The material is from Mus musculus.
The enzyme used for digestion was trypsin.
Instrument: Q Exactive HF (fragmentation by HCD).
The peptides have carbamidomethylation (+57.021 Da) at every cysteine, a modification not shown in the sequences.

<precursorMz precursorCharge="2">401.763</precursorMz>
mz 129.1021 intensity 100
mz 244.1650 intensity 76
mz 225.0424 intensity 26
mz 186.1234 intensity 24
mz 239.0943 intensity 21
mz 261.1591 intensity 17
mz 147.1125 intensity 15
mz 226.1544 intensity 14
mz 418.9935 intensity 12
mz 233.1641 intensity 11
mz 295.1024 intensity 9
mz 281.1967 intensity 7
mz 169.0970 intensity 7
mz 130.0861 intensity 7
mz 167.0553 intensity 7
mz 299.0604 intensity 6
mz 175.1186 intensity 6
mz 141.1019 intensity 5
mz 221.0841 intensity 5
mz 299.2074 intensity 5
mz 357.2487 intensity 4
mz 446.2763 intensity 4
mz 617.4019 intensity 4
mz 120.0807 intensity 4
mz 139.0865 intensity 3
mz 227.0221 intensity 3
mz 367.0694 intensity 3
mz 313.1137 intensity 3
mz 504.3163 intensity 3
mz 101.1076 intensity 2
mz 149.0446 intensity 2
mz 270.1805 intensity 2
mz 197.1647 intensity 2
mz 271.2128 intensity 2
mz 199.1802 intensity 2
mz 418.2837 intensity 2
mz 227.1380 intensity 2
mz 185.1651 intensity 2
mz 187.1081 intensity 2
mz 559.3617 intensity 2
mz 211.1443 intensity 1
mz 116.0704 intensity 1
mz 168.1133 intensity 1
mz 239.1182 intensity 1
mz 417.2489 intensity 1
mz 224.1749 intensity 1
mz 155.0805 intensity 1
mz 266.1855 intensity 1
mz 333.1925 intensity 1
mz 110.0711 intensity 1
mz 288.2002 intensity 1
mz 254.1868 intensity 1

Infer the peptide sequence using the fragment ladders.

With a charge of 2+, the precursor at m/z 401.763 amounts to 801.511 Da as a neutral molecule.

y ladder, starting at 19.018 for water plus a proton, read from the C-terminus:
y1 147.1125: +128.0947 = K
y2 244.1650: +97.0525 = P
y3 357.2487: +113.0837 = L/I
y4 504.3163: +147.0676 = F
y5 617.4019: +113.0856 = L/I
How far from the last y ion to MH+? 185.12 = a gap (could be G + K, in either order)

The b ions, taken from the N-terminus, build up from a proton (1.007):
b2 186.1234: +185.1161 = a gap (could be G + K, in either order)
b3 299.2074: +113.0840 = L/I
b4 446.2763: +147.0689 = F
b5 559.3617: +113.0854 = L/I
Delta mass, final b ion to full peptide (MH+ minus water): 225.15 = a gap (could be K + P, in either order)

Result: [185.1161]LFLPK, incomplete where a mass is shown. L is written for L/I.

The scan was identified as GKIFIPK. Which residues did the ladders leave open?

185.1161: GK, 185.116 by calculation
Peptide mass: 801.511 Da (calculated).

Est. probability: 0.99
Marked peaks: y1 147.1125 | y2 244.1650 | y3 357.2487 | y4 504.3163 | y5 617.4019 | b2 186.1234 | b3 299.2074 | b4 446.2763 | b5 559.3617 | y1-H2O 129.1021 | y1-NH3 130.0861 | y2-H2O 226.1544 | y2-NH3 227.1380 | b2-H2O 168.1133 | b2-NH3 169.0970 | b3-H2O 281.1967 | a3 271.2128 | a4 418.2837 | immonium K 101.1076 | immonium F 120.0807